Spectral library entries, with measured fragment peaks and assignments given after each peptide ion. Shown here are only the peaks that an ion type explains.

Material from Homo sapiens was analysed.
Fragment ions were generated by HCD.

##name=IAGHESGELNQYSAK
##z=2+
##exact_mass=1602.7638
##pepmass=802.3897
129.102 | 39% [y1-H2O]
130.086 | 24% [y1-NH3]
136.076 | 36% [imm(Y)]
147.113 | 56% [y1]
157.134 | 20% [a2]
167.093 | 48% [int(GH-CO)]
185.129 | 16% [b2]
195.088 | 67% [int(GH)]
218.150 | 38% [y2]
239.114 | 12% [int(HE-CO)]
243.109 | 24% [int(NQ)]
266.125 | 36% [int(AGH)]
267.109 | 33% [int(HE)]
305.182 | 100% [y3]
306.120 | 10% [int(GHE-H2O)]
324.131 | 41% [int(GHE)]
351.214 | 87% [a4]
379.209 | 66% [b4]
395.167 | 32% [int(AGHE)]
406.175 | 10% [int(NQY)]
411.161 | 11% [int(GHES)]
468.245 | 62% [y4]
480.256 | 18% [a5]
504.741 | 14% [b10^2]
508.252 | 58% [b5]
568.771 | 15% [b11^2]
579.282 | 9% [y5-NH3]
595.284 | 15% [b6]
596.304 | 22% [y5]
681.817 | 36% [y12^2]
682.319 | 38% [y12^2 13C]
701.329 | 9% [y13-H2O^2]
710.346 | 42% [y6]
736.844 | 16% [y14-H2O^2]
745.848 | 27% [y14^2]
763.343 | 9% [b8-H2O]
781.348 | 58% [b8]
793.392 | 9% [p-H2O^2]
823.431 | 25% [y7]
894.432 | 34% [b9]
1008.480 | 29% [b10]
1009.493 | 48% [y9]
1079.507 | 12% [y10-NH3]
1096.528 | 95% [y10]
1136.536 | 29% [b11]
1207.563 | 18% [y11-H2O]
1208.550 | 12% [y11-NH3]
1225.570 | 77% [y11]
Probability correct: 99%

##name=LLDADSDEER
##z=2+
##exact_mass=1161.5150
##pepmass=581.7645
159.076 | 1% [int(DA-CO)]
175.119 | 5% [y1]
187.071 | 2% [int(DA)]
199.180 | 55% [a2]
201.123 | 2% [int(LD-CO)]
227.175 | 16% [b2]
229.118 | 3% [int(LD)]
300.156 | 1% [int(LDA)]
302.097 | 1% [int(DAD)]
304.161 | 6% [y2]
342.202 | 10% [b3]
433.203 | 7% [y3]
525.225 | 1% [y9^2]
530.216 | 1% [y4-H2O]
548.231 | 3% [y4]
635.262 | 22% [y5]
733.262 | 1% [y6-NH3]
750.288 | 19% [y6]
803.312 | 1% [y7-H2O]
821.325 | 25% [y7]
918.344 | 3% [y8-H2O]
919.330 | 4% [y8-NH3]
936.352 | 100% [y8]
1049.435 | 13% [y9]
Probability correct: 99%

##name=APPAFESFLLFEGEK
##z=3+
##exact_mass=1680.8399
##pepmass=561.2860
102.055 | 6% [imm(E)]
120.081 | 100% [imm(F)]
129.103 | 15% [y1-H2O]
130.087 | 8% [y1-NH3]
141.102 | 25% [a2]
147.113 | 15% [y1]
169.097 | 23% [b2]
187.072 | 3% [int(EG)]
195.113 | 3% [int(PP)]
199.181 | 9% [int(LL-CO)]
207.113 | 4% [int(SF-CO)]
227.175 | 5% [int(LL)]
233.165 | 12% [int(FL-CO)]
235.108 | 3% [int(SF)]
249.124 | 6% [int(FE-CO)]
258.145 | 6% [y2-H2O]
261.160 | 7% [int(FL)]
266.150 | 14% [b3]
276.155 | 5% [y2]
277.118 | 11% [int(FE)]
316.114 | 3% [int(EGE)]
316.166 | 6% [int(PAF)]
333.177 | 34% [y3]
334.140 | 7% [int(FEG)]
337.187 | 7% [b4]
346.140 | 2% [int(FES-H2O)]
364.151 | 2% [int(FES)]
413.219 | 13% [int(PPAF)]
435.187 | 3% [int(AFES)]
444.209 | 12% [y4-H2O]
456.261 | 3% [a5]
462.220 | 26% [y4]
463.183 | 5% [int(FEGE)]
484.256 | 8% [b5]
532.243 | 2% [int(PAFES)]
542.261 | 19% [int(PPAFE)]
609.288 | 71% [y5]
613.299 | 9% [b6]
629.293 | 6% [int(PPAFES)]
672.336 | 4% [a7]
682.319 | 15% [b7-H2O]
700.331 | 15% [b7]
704.360 | 2% [y6-H2O]
722.372 | 65% [y6]
819.403 | 8% [a8]
829.388 | 7% [b8-H2O]
835.456 | 24% [y7]
847.399 | 24% [b8]
932.487 | 2% [a9]
960.483 | 8% [b9]
982.525 | 3% [y8]
1069.558 | 4% [y9]
1345.669 | 2% [y11]
Probability correct: 98%

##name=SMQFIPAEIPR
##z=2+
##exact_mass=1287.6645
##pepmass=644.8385
141.103 | 1% [int(PA-CO)]
169.098 | 2% [int(PA)]
175.119 | 4% [y1]
191.085 | 14% [a2]
219.080 | 9% [b2]
248.140 | 7% [int(QF-CO)]
255.145 | 8% [y2-NH3]
260.107 | 4% [int(MQ)]
272.172 | 10% [y2]
276.135 | 8% [int(QF)]
298.140 | 12% [int(PAE)]
319.144 | 1% [a3]
329.129 | 2% [b3-H2O]
341.698 | 4% [y6^2]
347.139 | 27% [b3]
385.259 | 7% [y3]
389.219 | 3% [int(QFI)]
407.175 | 2% [int(MQF)]
411.224 | 7% [int(IPAE)]
466.212 | 2% [a4]
476.197 | 1% [b4-H2O]
494.207 | 11% [b4]
514.299 | 2% [y4]
526.798 | 2% [y9-H2O^2]
585.336 | 3% [y5]
664.380 | 1% [y6-H2O]
665.363 | 2% [y6-NH3]
682.389 | 100% [y6]
795.474 | 16% [y7]
942.542 | 19% [y8]
1053.576 | 2% [y9-NH3]
1070.601 | 5% [y9]
Probability correct: 99%

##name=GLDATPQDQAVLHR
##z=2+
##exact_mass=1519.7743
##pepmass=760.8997
143.119 | 19% [a2]
171.114 | 9% [b2]
175.121 | 30% [y1]
226.120 | 9% [int(PQ)]
286.142 | 20% [b3]
312.180 | 9% [y2]
341.147 | 18% [int(PQD)]
357.179 | 8% [b4]
425.264 | 21% [y3]
440.213 | 8% [b5-H2O]
458.233 | 5% [b5]
524.335 | 8% [y4]
595.371 | 8% [y5]
706.403 | 5% [y6-NH3]
723.432 | 44% [y6]
838.453 | 23% [y7]
966.524 | 8% [y8]
1063.568 | 100% [y9]
Probability correct: 99%